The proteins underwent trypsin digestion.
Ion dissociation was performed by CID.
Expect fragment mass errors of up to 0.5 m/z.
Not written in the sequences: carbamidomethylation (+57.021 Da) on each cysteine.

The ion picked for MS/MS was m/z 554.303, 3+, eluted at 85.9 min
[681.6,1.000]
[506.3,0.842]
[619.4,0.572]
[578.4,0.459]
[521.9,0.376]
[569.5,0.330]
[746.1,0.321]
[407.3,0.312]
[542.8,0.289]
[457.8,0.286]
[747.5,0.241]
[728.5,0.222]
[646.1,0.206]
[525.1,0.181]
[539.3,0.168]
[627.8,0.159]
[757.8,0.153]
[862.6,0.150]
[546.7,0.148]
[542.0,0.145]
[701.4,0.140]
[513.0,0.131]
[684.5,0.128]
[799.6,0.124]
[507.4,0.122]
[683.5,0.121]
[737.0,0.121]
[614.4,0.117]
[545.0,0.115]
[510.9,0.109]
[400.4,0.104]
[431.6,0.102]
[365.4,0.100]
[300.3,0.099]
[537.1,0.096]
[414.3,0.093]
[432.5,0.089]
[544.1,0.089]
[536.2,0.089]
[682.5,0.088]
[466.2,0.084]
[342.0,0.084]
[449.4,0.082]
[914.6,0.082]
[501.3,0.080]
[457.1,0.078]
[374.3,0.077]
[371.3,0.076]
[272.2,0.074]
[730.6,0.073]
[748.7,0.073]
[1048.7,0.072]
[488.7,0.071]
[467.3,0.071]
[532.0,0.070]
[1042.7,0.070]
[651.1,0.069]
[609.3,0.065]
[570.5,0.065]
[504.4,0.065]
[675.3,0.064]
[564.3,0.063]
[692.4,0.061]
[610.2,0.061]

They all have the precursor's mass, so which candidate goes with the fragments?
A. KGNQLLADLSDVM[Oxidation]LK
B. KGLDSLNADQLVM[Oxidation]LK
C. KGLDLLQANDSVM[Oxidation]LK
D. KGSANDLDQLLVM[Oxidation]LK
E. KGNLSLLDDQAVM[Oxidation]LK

Answer: B, KGLDSLNADQLVM[Oxidation]LK. Matched b and y fragment ions: 9 for A, 23 for B, 9 for C, 12 for D and 11 for E.

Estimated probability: 99%
Assigned peaks:
  407.3 y3
  506.3 y4
  619.4 y5
  747.5 y6
  374.3 y6++
  862.6 y7
  431.6 y7++
  681.6 y12++
  414.3 b4
  501.3 b5
  614.4 b6
  728.5 b7
  799.6 b8
  400.4 b8++
  914.6 b9
  457.8 b9++
  1042.7 b10
  521.9 b10++
  578.4 b11++
  627.8 b12++
  701.4 b13++
  569.5 b11-H2O++
  692.4 b13-H2O++
  757.8 b14++ or y14-H2O++
  507.4 y4 M+1